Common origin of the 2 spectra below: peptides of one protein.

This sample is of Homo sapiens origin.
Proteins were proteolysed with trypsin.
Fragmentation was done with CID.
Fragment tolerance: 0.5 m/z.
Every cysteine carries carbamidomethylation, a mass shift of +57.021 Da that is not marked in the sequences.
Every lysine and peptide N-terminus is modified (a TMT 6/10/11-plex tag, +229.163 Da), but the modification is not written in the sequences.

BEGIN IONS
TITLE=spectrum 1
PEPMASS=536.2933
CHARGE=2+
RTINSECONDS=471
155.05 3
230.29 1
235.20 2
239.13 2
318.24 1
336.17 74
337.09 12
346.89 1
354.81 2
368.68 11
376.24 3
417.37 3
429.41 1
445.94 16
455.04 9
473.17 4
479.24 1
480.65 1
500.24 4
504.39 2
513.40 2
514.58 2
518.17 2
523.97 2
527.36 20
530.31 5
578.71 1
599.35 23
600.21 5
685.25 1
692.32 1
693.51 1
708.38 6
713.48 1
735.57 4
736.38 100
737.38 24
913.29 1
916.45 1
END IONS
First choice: AQAVHPGY [near certain, 99%]
Fragment matches:
  736.38 b5
  336.17 y3
  737.38 b5 isotope
  599.35 b4
  527.36 parent-H2O++
  445.94 b7++
  368.68 b5++
  708.38 a5
  600.21 b4 isotope
  473.17 y4
  500.24 b3
  417.37 b6++
  239.13 y2

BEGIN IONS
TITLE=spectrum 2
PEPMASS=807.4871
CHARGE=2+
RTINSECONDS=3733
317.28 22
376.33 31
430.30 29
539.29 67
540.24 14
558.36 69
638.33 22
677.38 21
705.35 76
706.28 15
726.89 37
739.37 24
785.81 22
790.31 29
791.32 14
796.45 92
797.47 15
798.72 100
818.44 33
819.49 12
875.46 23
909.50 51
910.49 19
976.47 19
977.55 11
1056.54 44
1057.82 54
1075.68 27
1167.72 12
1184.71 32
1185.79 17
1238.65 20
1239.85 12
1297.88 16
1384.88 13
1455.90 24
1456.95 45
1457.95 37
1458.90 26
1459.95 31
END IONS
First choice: SIQFLGTVYK [near certain, 99%]
Fragment matches:
  798.72 parent-H2O++
  796.45 y5
  705.35 b4
  558.36 b3
  539.29 y2
  909.50 y6
  1056.54 y7
  818.44 b5
  1184.71 y8
  376.33 y1
  430.30 b2
  1075.68 b8
  739.37 y4
  875.46 b6
  638.33 y3
  317.28 b1
  677.38 a4
  1238.65 b9
  976.47 b7
  910.49 y6 isotope
  1185.79 y8 isotope
  1297.88 y9
  797.47 y5 isotope
  706.28 b4 isotope
  819.49 b5 isotope
  1239.85 b9 isotope
  977.55 b7 isotope

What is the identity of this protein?
Propionyl-CoA carboxylase alpha chain, mitochondrial (PCCA, P05165).

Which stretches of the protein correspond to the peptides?
AQAVHPGY (136-143), SIQFLGTVYK (626-635).

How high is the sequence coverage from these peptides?
18 of 728 amino acid residues (2%).